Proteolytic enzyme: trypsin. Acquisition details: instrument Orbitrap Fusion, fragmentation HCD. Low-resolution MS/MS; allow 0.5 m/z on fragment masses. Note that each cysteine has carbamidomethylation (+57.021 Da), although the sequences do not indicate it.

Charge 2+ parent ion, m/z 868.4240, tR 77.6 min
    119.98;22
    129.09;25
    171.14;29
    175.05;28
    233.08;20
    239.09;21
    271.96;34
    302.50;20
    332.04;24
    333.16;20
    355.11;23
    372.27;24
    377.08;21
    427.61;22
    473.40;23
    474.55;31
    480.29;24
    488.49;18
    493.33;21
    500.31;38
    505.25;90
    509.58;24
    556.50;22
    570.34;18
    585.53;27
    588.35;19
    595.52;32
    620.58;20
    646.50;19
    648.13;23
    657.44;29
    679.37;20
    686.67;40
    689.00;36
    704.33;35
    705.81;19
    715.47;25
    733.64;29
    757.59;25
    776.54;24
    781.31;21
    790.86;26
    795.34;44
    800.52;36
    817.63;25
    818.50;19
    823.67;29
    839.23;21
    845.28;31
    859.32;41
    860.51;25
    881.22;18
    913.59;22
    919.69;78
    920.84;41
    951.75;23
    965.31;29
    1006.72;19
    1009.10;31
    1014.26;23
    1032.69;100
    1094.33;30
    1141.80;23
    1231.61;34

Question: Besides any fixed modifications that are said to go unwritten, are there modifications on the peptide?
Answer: No, there is none to report.

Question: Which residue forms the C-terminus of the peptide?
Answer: Residue: arginine (R).

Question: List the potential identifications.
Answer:
#1 FGQFSHLWIDMAQR (prob. 0.99)

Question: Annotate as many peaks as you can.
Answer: y1 175.05 | b4 480.29 | y4 505.25 | y9++ 585.53 | b6 704.33 | y6-H2O 715.47 | y13++ 795.34 | precursor-H2O++ 859.32 | y7 919.69 | y7 13C 920.84 | y8 1032.69 | b10 1231.61

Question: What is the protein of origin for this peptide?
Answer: Serine--glyoxylate aminotransferase (KEC54_10185, A0AAX3WMZ9), residues 92 to 105 (not unique: other genes encoding it, 1).

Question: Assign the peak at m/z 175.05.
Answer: Peak m/z 175.05 -> y1: the last residue (R), charge 1+.